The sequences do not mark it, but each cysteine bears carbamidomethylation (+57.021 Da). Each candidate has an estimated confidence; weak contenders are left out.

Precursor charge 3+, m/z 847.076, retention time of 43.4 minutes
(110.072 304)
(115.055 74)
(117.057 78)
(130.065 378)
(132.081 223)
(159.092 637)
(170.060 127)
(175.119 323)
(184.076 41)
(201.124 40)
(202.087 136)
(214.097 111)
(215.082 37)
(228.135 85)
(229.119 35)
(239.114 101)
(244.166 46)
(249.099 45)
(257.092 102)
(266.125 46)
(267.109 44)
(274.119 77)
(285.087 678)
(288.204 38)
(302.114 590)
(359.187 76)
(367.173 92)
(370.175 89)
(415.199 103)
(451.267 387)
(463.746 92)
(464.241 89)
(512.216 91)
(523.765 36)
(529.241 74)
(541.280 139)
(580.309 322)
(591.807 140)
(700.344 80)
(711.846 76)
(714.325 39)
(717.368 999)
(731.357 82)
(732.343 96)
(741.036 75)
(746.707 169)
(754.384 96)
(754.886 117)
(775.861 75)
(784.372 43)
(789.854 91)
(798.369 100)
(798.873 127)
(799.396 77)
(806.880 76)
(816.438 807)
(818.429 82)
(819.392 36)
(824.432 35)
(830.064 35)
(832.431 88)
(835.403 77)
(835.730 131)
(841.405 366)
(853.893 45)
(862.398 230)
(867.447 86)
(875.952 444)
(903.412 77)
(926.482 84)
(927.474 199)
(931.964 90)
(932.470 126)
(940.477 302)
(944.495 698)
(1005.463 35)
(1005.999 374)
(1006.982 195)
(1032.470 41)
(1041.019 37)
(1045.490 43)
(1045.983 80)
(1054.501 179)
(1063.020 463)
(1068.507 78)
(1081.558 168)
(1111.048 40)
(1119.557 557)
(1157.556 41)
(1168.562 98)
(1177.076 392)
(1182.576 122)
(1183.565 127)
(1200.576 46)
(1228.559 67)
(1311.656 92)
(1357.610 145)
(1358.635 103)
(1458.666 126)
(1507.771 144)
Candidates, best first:
1) WDLNMESRPVETHQVHEYLR (secure)
Modified residues: none
Elemental formula: C111H167N33O34S
Theoretical neutral mass: 2538.2074 Da
Matched intensity: 75%
Bonds covered: 18 of 19
Source protein: Serine/threonine-protein phosphatase 2A 55 kDa regulatory subunit B delta isoform (PPP2R2D, Q66LE6)
Organism: Homo sapiens
Neutral mass: 2538.206 Da
Peak assignments:
Imm-H: 110.072
Imm-W: 159.092
y(1): 175.119
int(DL-CO): 201.124
int(LN): 228.135
int(DL): 229.119
int(TH): 239.114
int(HE-H2O): 249.099
int(HQ): 266.125
int(HE): 267.109
a(2): 274.119
y(2): 288.204
b(2): 302.114
y(5)++: 359.187
int(THQ): 367.173
b(3): 415.199
y(3): 451.267
y(7)-H2O++: 463.746
y(7)-NH3++: 464.241
b(4)-NH3: 512.216
b(4): 529.241
y(8)++: 541.280
y(4): 580.309
y(9)++: 591.807
y(5)-NH3: 700.344
y(5): 717.368
y(18)+++: 746.707
y(12)++: 754.384
y(12)++ isotope: 754.886
b(13)-NH3++: 789.854
b(13)++: 798.369
b(13)++ isotope: 798.873
y(6): 816.438
y(13)++: 832.431
precursor-NH3+++: 841.405
b(14)-NH3++: 853.893
b(14)++: 862.398
y(14)-NH3++: 867.447
y(14)++: 875.952
b(15)-NH3++: 903.412
y(7)-H2O: 926.482
y(7)-NH3: 927.474
y(15)-NH3++: 931.964
y(15)-NH3++ isotope: 932.470
y(15)++: 940.477
y(7): 944.495
y(16)++: 1005.999
b(8): 1032.470
y(17)-NH3++: 1054.501
y(17)++: 1063.020
y(8): 1081.558
y(18)-NH3++: 1111.048
y(18)++: 1119.557
y(19)-NH3++: 1168.562
y(19)++: 1177.076
y(10): 1311.656
b(11): 1357.610
b(12): 1458.666
y(12): 1507.771

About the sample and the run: The material is from Homo sapiens. Peptide fragmentation: HCD.